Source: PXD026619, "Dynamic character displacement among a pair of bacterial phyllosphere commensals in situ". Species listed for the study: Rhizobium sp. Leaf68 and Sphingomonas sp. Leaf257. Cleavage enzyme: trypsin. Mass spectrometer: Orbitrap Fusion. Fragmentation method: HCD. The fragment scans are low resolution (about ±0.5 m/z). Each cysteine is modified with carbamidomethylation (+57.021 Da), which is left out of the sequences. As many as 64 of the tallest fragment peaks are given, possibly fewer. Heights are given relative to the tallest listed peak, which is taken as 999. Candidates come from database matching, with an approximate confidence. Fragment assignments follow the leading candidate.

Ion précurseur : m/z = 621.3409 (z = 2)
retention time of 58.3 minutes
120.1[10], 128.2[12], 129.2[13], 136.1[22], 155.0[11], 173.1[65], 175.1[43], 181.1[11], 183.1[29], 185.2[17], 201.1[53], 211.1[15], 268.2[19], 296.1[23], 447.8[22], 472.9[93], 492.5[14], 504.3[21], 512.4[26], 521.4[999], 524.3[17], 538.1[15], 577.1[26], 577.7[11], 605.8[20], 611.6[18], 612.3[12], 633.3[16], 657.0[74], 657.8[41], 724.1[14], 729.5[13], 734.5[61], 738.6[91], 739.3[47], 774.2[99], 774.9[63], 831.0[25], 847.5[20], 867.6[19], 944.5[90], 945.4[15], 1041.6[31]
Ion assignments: a2 173.1, y1 175.1, b2-H2O 183.1, b2 201.1, y8++ 472.9, y4 504.3, y9-H2O++ 512.4, y9++ 521.4, y6 734.5, b7 738.6, y7 847.5, y8 944.5, y8 M+1 945.4, y9 1041.6
Candidate: VTPPITELTDR
How sure: 99%
Mods: none; Precursor mass error: +0.7 ppm; Matched intensity: 69%; Backbone bonds with an ion: 6 of 10; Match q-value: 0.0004; Observed mass: 1240.667 Da